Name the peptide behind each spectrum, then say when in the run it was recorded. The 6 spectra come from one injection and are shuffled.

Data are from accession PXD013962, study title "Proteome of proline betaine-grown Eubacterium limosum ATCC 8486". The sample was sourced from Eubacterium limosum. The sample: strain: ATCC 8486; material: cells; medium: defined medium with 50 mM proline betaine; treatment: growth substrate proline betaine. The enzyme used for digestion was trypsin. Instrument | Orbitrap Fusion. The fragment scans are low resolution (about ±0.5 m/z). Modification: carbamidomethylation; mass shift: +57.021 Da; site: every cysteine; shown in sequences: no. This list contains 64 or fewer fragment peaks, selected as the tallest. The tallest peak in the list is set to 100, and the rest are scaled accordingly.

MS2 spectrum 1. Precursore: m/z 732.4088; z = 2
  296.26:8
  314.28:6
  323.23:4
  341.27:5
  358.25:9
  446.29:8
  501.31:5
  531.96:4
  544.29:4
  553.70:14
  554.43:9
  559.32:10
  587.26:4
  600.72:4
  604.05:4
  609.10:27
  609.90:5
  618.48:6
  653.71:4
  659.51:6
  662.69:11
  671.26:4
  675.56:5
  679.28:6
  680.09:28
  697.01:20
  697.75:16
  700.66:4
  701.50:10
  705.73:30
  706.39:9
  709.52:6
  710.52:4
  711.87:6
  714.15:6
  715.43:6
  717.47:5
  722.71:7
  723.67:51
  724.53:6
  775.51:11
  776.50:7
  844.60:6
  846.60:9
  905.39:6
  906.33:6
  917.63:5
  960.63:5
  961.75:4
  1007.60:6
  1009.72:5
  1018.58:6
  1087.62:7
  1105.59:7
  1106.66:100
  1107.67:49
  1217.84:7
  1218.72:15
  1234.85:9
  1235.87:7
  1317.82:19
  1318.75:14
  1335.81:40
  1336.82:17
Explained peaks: y4 (446.29), y5 (559.32), y7 (775.51), y8 (846.60), y9 (1009.72), y10 (1106.66), y11 (1234.85), y12 (1335.81), b3 (358.25), b5 (618.48), b7 (776.50), b8 (905.39), b9 (1018.58), b10 (1105.59), b11 (1218.72), b12 (1317.82), y11-H2O++ (609.10), b10-H2O (1087.62), y10++ or b10++ (553.70), prec-H2O++ (723.67), y10 M+1 (1107.67), y11 M+1 (1235.87), y12 M+1 (1336.82)
Best hit: KTQPYASEISLVK
Reliability: 0.99
RT: 23.8 min

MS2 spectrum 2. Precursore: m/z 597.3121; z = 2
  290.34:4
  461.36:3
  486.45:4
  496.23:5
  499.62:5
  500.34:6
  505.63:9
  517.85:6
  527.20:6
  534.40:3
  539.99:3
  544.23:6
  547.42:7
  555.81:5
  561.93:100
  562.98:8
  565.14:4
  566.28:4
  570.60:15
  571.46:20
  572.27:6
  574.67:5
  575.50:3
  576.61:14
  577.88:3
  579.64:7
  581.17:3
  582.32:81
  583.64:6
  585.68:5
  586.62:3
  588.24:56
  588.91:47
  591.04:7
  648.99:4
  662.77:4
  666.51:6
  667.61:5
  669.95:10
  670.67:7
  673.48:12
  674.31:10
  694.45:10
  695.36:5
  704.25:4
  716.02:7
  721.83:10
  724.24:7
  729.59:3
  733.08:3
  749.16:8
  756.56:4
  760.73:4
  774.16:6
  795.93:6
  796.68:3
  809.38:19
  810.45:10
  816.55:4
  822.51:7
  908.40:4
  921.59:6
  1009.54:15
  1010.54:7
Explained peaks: y2 (290.34), y5 (547.42), y6 (694.45), y7 (809.38), y9 (1009.54), y9++ (505.63), b5 (500.34), prec-H2O++ (588.24), y6 M+1 (695.36), y7 M+1 (810.45), y9 M+1 (1010.54)
Best hit: IATVDFSAVDR
Reliability: 0.99
RT: 27.3 min

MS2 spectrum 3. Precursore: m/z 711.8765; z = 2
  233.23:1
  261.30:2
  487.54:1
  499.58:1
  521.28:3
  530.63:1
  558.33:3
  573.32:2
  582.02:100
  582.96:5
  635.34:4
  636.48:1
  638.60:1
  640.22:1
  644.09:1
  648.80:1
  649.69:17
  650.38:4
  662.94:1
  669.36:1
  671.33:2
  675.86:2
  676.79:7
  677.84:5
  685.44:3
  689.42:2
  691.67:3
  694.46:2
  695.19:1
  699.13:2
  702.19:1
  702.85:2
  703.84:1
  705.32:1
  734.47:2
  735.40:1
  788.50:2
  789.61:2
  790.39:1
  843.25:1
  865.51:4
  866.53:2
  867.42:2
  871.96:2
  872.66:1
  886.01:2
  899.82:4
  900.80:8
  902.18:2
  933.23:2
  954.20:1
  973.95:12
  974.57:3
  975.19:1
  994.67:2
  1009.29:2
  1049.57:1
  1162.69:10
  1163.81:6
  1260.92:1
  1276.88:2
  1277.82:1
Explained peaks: y4 (521.28), y5 (635.34), y6 (734.47), y7 (865.51), y8 (994.67), y10 (1162.69), y10++ (582.02), b2 (261.30), b5 (558.33), b7 (788.50), y5 M+1 (636.48), y6 M+1 (735.40), y7 M+1 (866.53), y10 M+1 (1163.81)
Best hit: FLPAEMVNFNIK
Reliability: 0.99
RT: 34.0 min

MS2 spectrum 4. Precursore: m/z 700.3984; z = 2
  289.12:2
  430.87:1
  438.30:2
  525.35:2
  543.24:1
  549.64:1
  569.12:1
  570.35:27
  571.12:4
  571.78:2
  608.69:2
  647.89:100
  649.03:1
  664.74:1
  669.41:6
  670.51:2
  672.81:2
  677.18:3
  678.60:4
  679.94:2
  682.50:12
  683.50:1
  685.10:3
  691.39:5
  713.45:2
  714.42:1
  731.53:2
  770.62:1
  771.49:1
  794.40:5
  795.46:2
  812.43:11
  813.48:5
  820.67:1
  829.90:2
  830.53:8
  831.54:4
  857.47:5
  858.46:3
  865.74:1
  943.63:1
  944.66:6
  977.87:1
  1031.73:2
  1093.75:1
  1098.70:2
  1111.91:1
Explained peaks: y2 (289.12), y5 (570.35), y6 (669.41), y8 (857.47), y9 (944.66), y10 (1031.73), b9 (830.53), b9-H2O (812.43), prec-H2O++ (691.39), y6 M+1 (670.51), b9-H2O M+1 (813.48), b9 M+1 (831.54), y8 M+1 (858.46)
Best hit: IAIASSSTVPAINR
Reliability: 0.99
RT: 25.3 min

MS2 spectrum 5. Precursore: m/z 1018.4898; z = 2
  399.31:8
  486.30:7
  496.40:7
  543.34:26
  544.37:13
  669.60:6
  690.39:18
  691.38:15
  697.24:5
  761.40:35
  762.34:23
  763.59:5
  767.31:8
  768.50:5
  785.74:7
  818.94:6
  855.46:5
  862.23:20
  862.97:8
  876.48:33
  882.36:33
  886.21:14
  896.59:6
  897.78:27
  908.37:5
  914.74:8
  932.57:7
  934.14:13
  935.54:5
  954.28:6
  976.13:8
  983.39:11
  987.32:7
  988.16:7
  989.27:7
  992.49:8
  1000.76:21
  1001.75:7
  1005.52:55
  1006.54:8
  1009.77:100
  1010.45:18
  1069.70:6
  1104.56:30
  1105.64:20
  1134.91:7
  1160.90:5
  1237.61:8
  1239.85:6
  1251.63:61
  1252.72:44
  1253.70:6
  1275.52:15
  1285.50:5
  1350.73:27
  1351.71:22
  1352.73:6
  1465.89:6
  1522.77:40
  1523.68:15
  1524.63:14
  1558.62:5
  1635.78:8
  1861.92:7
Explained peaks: y3 (399.31), y4 (486.30), y5 (543.34), y6 (690.39), y7 (761.40), y8 (876.48), y9 (1005.52), y10 (1104.56), y11 (1251.63), y12 (1350.73), y14 (1522.77), y15 (1635.78), y16++ (862.23), y17++ (897.78), y18++ (954.28), b9 (932.57), b18 (1861.92), b5-H2O (496.40), b8-H2O (767.31), prec-H2O++ (1009.77), prec-NH3++ (1010.45), y5 M+1 (544.37), y9 M+1 (1006.54), y10 M+1 (1105.64), y11 M+1 (1252.72), y12 M+1 (1351.71), y14 M+1 (1523.68)
Best hit: ELASLGDVFVEDAFGSSHR
Reliability: 0.99
RT: 35.4 min

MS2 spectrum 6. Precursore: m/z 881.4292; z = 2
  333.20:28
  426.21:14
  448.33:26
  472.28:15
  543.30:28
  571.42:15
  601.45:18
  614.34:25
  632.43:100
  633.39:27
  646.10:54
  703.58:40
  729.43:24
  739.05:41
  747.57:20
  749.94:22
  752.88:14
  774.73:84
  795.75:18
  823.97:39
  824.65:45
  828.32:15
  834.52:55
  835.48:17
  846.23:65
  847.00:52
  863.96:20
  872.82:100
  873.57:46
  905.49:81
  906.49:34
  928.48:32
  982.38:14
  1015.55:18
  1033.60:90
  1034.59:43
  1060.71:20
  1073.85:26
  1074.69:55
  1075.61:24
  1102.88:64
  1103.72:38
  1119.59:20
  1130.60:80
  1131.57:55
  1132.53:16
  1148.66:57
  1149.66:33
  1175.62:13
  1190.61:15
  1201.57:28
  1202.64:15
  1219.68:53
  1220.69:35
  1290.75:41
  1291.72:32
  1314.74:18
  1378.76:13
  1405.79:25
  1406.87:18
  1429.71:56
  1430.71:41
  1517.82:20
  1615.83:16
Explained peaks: y3 (333.20), y4 (448.33), y6 (632.43), y7 (747.57), y8 (834.52), y9 (905.49), y10 (1033.60), y11 (1148.66), y12 (1219.68), y13 (1290.75), y13++ (646.10), y14 (1405.79), y14++ (703.58), y15++ (739.05), y16++ (774.73), y17++ (823.97), b5 (472.28), b6 (543.30), b7 (614.34), b10 (928.48), b11 (1015.55), b12 (1130.60), b13 (1201.57), b14 (1314.74), b15 (1429.71), b17 (1615.83), b13++ or y12-H2O++ (601.45), b8 or y7-H2O (729.43), prec-H2O++ (872.82), y6 M+1 (633.39), y8 M+1 (835.48), y9 M+1 (906.49), y10 M+1 (1034.59), b12 M+1 (1131.57), y11 M+1 (1149.66), y12 M+1 (1220.69), y13 M+1 (1291.72), y14 M+1 (1406.87), b15 M+1 (1430.71)
Best hit: DVAADAADKASDAIDSVK
Reliability: 0.99
RT: 27.9 min